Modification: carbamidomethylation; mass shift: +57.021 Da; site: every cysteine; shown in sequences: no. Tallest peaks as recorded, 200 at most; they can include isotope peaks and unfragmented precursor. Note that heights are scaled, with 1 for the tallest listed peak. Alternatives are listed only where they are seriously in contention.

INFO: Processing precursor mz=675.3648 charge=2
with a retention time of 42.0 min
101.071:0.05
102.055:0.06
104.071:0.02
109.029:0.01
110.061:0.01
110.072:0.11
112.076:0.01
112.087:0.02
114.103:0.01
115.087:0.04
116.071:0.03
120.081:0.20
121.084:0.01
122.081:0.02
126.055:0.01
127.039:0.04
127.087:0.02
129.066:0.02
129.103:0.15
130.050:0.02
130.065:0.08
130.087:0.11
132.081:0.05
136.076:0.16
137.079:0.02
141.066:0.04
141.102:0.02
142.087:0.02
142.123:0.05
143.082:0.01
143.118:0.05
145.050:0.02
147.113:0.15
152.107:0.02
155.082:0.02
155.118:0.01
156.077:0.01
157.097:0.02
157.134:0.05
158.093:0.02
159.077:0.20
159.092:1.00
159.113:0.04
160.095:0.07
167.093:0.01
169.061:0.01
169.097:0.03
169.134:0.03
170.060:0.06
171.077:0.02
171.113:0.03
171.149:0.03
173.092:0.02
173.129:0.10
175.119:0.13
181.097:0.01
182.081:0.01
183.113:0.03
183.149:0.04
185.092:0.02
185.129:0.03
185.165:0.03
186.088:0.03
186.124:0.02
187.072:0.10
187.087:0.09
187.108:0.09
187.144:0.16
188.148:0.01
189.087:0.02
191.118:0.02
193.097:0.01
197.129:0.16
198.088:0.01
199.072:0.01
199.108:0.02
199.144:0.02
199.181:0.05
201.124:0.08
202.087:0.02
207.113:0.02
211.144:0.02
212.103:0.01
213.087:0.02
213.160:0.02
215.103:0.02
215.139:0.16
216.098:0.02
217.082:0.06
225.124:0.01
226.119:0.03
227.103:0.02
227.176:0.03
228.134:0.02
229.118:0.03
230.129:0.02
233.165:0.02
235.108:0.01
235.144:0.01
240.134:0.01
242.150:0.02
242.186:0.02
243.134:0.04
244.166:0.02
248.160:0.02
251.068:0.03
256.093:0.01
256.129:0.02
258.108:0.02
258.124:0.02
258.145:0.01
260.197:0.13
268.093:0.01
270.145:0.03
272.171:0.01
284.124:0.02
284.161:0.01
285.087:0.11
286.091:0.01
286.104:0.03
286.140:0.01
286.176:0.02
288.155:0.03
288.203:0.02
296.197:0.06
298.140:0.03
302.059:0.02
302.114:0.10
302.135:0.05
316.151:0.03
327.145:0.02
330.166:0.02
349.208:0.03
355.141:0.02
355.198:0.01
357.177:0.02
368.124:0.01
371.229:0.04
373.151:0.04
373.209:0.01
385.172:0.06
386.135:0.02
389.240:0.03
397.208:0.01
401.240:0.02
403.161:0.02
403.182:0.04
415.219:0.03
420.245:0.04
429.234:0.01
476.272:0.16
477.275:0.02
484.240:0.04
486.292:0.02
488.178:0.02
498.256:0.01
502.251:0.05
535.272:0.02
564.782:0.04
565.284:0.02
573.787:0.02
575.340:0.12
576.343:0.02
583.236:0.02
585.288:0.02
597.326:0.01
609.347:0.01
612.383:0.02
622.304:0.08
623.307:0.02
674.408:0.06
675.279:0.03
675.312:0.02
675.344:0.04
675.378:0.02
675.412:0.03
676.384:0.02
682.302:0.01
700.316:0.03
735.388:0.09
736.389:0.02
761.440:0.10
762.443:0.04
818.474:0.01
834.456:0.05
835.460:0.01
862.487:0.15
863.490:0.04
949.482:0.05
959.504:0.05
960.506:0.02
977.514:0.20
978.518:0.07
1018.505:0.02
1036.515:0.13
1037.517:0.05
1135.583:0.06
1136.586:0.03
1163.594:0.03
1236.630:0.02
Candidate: ITVSDVLSDATTK (99%)
Monoisotopic mass: 1348.7086 Da
Precursor mass error: +4.8 ppm
Intensity explained: 20%
Cleavages seen: 12 of 12
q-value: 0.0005
Protein: SMP domain-containing protein (LOC123165904, A0A3B6TU18)
Position in protein: 212-224
Measured neutral mass: 1348.715 Da
Order taken from the database: none
Peak annotations:
y1-H2O 129.103
y1-NH3 130.087
y1 147.113
a2 187.144
a2 isotope 188.148
b2-H2O 197.129
b2 215.139
y2 248.160
b3-H2O 296.197
y3 349.208
b4 401.240
y4 420.245
b5-H2O 498.256
y5 535.272
b6-H2O 597.326
y6 622.304
y6 isotope 623.307
y7 735.388
y7 isotope 736.389
y8 834.456
y8 isotope 835.460
y9 949.482
y10-H2O 1018.505
y10 1036.515
y10 isotope 1037.517
y11 1135.583
y11 isotope 1136.586
y12 1236.630
Probable co-eluting peptide: DAWDTSVVSEIK (2+, m/z 675.34): b2 187.072, y2 260.197, b3 373.151, y3 389.240, y4 476.272, b4 488.178, y5 575.340, y6 674.408, y7 761.440, y8 862.487, y9 977.514, y10 1163.594

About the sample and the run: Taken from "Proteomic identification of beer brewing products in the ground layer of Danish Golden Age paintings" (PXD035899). Palaeoproteomic analysis of the ground layer of canvas paintings from the Danish Golden Age, to identify the protein-based materials used. Samples from ten paintings were digested and measured by LC-MS/MS alongside laboratory blanks, and the data were also processed with a metabolomics workflow. Sample details: material: painting ground layer (canvas). The sample was digested using trypsin. Mass spectrometer: Q Exactive HF. Fragmentation method: HCD.